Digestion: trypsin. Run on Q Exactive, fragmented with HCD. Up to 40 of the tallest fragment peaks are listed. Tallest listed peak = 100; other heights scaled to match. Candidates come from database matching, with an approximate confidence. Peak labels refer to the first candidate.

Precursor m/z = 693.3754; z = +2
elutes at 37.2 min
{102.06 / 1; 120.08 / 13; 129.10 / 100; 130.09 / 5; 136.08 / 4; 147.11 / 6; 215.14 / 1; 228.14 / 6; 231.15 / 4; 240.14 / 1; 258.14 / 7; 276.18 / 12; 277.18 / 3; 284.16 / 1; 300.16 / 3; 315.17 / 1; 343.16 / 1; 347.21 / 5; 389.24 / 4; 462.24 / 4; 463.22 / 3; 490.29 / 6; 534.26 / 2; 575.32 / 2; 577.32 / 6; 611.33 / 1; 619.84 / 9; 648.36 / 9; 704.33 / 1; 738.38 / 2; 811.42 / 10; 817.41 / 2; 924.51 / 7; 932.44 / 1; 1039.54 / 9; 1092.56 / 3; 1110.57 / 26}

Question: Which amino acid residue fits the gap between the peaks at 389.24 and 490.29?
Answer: The interval measures 101.05 and matches threonine (T), residue mass 101.05.

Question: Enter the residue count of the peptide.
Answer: Number of residues: 12.

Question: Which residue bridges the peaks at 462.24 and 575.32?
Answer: For a gap of 113.08, the match is leucine or isoleucine (L/I), with residue mass 113.08.

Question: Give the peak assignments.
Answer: 147.11 -> y1 +K; 389.24 -> y3 +LE; 490.29 -> y4 +T; 577.32 -> y5 +S; 648.36 -> y6 +A; 811.42 -> y7 +Y; 924.51 -> y8 +L; 1039.54 -> y9 +D; 619.84 -> y11^2 +KA; 276.18 -> b2 +FK; 347.21 -> b3 +A; 462.24 -> b4 +D; 575.32 -> b5 +L; 738.38 -> b6 +Y; 129.10 -> y1-H2O; 130.09 -> y1-NH3; 258.14 -> y2-H2O; 611.33 -> y11-NH3^2; 215.14 -> internal-TL; 300.16 -> internal-ADL; 315.17 -> internal-KAD; 463.22 -> internal-ADLY; 102.06 -> immonium E; 120.08 -> immonium F; 136.08 -> immonium Y

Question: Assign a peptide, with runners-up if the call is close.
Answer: FKADLYASTLEK
Assignment confidence: confident, 99%
Other candidates: n/a